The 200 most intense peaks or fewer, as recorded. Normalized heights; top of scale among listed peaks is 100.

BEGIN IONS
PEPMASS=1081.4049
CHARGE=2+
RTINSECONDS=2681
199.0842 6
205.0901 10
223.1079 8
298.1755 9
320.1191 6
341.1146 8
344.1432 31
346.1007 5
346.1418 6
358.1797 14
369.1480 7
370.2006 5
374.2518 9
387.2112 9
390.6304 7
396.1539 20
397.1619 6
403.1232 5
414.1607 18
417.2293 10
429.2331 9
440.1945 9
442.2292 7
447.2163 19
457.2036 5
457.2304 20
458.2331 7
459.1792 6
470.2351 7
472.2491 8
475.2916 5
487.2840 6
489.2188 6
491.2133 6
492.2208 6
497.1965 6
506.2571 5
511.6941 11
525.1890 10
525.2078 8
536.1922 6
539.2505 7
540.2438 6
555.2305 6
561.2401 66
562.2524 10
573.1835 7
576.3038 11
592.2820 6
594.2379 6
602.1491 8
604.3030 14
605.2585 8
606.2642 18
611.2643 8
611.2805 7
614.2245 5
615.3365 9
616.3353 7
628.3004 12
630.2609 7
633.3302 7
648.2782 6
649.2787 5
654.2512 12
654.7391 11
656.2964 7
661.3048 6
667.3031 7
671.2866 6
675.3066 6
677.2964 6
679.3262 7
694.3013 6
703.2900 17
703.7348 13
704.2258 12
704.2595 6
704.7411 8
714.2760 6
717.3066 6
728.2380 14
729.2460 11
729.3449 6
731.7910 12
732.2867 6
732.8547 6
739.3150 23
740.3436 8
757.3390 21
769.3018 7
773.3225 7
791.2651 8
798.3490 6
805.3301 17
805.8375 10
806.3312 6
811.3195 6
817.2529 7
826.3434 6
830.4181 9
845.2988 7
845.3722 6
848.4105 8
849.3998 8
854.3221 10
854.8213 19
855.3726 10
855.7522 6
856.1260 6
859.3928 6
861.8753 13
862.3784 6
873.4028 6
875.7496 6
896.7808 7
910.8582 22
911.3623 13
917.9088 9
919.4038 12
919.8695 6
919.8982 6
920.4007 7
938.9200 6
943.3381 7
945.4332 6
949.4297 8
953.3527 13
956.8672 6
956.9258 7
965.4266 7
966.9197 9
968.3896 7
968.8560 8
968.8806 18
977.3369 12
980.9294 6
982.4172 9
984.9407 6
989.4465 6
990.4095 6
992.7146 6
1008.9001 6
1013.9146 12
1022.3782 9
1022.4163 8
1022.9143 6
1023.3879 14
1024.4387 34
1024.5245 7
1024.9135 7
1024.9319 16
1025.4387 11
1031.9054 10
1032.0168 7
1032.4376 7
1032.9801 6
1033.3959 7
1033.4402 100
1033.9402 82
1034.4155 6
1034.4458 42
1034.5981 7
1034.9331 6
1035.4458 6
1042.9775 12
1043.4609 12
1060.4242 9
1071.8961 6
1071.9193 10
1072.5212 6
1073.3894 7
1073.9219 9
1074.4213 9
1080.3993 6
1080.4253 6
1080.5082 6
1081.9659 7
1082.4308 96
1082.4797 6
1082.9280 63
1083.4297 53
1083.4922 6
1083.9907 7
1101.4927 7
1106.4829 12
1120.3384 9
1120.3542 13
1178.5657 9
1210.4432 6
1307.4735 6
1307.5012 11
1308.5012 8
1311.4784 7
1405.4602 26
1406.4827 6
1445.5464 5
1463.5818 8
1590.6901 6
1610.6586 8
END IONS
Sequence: YSYLTEPGMS[+79.9663]PQS[+79.9663]PC[+57.0215]ER
Est. probability: 0.99
Modified residues: phosphorylation on S10, phosphorylation on S13 and carbamidomethylation on C15
Formula: C85H130N22O36P2S2
Calculated monoisotopic mass: 2160.7935 Da
Precursor error: +0.8 ppm
Explained intensity: 17%
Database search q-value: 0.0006
Neutral mass: 2160.795 Da
Residues whose order the peaks leave open: Y1-Y3, L4-T5, P7-M9, P11-Q12, P14-R17
Assignments:
m/z 561.2401: y4
m/z 1024.4387: b9-H2O
m/z 1405.4602: y11
m/z 739.3150: b6-H2O
m/z 757.3390: b6
m/z 396.1539: b3-H2O
m/z 414.1607: b3
m/z 728.2380: y5
m/z 953.3527: y7
m/z 1120.3542: y8
m/z 628.3004: b5
m/z 654.2512: y11-H3PO4 2+
m/z 511.6941: y8-H3PO4 2+
m/z 729.2460: y5 M+1
m/z 1307.5012: y11-H3PO4
m/z 855.3726: y7-H3PO4
m/z 1022.3782: y8-H3PO4
m/z 223.1079: a2
m/z 1308.5012: y11-H3PO4 M+1
m/z 769.3018: y13-H3PO4 2+
m/z 630.2609: y5-H3PO4
m/z 729.3449: a6
m/z 1210.4432: y10-H3PO4

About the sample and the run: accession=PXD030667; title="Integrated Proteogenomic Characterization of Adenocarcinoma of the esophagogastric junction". Sample: Homo sapiens. Proteogenomic study of adenocarcinoma of the esophagogastric junction (AEG), profiling the proteome and phosphoproteome of tumor tissues and paired normal adjacent tissues from 103 untreated patients. Tumor versus normal differences and proteomic subtypes of tumors were examined. Peptides were generated by digestion with trypsin. These spectra were measured on autoflex.